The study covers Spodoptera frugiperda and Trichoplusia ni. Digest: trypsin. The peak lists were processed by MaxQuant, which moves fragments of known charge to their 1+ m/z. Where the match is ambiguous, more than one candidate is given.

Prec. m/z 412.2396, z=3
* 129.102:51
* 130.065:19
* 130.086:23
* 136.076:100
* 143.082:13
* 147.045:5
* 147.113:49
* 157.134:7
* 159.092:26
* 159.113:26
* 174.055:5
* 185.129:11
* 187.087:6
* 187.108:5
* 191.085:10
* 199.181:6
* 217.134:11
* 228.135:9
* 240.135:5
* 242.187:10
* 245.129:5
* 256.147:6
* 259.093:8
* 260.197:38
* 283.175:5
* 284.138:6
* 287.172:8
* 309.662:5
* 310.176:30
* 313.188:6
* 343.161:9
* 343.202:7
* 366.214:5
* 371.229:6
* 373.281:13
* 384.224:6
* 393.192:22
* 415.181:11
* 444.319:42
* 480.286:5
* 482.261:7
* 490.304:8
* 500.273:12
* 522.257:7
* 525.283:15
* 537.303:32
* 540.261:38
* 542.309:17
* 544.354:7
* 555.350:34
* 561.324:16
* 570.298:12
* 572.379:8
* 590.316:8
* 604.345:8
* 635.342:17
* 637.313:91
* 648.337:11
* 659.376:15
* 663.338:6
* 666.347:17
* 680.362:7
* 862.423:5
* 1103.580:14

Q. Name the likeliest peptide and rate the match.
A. LKEEYQALIK (99%)

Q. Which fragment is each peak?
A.
136.076: imm Y
129.102: y1-H2O
147.113: y1
444.319: y4
260.197: y2
555.350: y5-NH3
130.086: y1-NH3
635.342: a5
373.281: y3
500.273: b4
242.187: b2
572.379: y5
482.261: b4-H2O
663.338: b5
371.229: b3
313.188: QAL internal

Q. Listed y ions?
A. y1, y2, y3, y4 and y5.